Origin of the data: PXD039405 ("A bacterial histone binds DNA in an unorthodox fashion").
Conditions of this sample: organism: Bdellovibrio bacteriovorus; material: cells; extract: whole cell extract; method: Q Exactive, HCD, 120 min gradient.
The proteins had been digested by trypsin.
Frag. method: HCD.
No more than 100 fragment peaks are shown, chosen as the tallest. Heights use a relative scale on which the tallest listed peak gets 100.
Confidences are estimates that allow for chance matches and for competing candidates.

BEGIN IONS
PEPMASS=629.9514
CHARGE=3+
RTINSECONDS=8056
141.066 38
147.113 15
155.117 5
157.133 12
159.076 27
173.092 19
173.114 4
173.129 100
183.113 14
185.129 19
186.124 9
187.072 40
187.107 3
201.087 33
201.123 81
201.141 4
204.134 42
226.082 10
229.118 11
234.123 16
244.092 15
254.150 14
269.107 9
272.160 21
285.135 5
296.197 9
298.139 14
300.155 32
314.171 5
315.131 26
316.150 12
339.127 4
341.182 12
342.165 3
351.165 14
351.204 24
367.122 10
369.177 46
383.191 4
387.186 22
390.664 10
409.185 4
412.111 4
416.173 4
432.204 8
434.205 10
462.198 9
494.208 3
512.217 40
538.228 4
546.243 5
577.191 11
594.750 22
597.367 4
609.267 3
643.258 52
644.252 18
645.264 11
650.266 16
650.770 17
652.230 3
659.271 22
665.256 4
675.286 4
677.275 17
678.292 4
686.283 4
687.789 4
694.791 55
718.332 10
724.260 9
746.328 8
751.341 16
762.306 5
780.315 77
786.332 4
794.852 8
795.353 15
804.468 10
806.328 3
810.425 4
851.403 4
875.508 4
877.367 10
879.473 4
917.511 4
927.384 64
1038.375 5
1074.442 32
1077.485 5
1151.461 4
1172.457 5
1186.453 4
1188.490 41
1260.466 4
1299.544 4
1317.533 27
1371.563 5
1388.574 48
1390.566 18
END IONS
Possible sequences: unassigned